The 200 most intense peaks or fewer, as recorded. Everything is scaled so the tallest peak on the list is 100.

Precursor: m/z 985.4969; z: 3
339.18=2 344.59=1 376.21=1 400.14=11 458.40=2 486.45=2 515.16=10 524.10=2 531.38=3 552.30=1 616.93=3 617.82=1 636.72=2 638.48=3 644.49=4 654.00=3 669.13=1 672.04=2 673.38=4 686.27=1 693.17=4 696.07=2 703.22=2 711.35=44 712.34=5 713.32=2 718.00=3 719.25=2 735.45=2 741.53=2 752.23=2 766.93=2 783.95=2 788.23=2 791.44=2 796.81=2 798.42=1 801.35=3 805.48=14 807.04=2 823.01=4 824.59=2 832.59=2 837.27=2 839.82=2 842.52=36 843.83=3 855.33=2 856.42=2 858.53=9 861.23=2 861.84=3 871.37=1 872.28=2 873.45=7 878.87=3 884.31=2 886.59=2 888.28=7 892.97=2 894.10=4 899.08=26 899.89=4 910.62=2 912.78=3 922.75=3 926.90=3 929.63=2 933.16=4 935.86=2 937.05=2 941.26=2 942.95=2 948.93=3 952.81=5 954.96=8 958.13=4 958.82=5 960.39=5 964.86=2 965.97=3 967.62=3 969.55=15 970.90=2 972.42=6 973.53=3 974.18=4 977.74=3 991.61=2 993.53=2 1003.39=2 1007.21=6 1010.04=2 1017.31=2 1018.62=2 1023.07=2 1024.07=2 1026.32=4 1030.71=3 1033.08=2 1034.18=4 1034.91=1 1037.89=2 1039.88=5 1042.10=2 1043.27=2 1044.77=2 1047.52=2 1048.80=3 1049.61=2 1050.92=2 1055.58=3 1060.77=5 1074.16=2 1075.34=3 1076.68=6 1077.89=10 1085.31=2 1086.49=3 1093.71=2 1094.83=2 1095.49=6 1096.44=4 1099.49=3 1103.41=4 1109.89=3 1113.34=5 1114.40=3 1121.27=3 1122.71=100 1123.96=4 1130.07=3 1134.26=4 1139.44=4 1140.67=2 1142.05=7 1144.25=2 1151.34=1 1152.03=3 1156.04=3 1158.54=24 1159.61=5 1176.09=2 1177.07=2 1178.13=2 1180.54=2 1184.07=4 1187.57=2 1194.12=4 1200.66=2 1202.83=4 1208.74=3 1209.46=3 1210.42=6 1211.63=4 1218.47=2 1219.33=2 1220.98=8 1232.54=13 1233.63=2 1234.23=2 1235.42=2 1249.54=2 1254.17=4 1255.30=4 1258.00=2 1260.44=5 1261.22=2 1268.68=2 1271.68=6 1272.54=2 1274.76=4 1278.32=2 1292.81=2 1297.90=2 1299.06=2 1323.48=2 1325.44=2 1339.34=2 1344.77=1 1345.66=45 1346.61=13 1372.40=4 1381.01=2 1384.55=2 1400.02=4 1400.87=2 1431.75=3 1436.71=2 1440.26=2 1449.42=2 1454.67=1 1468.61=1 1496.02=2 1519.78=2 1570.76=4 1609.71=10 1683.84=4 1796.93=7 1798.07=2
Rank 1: (tmt)-MYSYVTEELPQLIN(deam)ANFPVDPQR
Confidence: leaning, 65%
Alternative assignments: (tmt)-MYSYVTEELPQLINAN(deam)FPVDPQR (doubtful, 30%)
Organism: Homo sapiens; Neutral mass: 2953.469 Da
Peak assignments (first sequence): y3 (400.14); y4 (515.16); y6 (711.35); y7 (858.53); y8 (972.42); y10 (1158.54); y11 (1271.68); y14 (1609.71); y14++ (805.48); b5 (873.45); b8 (1232.54); b9 (1345.66); b11 (1570.76); b12 (1683.84); b12++ (842.52); b13 (1796.93); b13++ (899.08); b17++ (1122.71); y6 iso1 (712.34); y8 iso1 (973.53); y10 iso1 (1159.61); b8 iso1 (1233.63); y11 iso1 (1272.54); b9 iso1 (1346.61); b13 iso1 (1798.07)

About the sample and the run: Source organism: Homo sapiens. Recorded for this sample: material: cell line lysate. The digestion used trypsin. Recorded with CID fragmentation (instrument: Orbitrap Fusion). Low-resolution MS/MS; allow 0.5 m/z on fragment masses.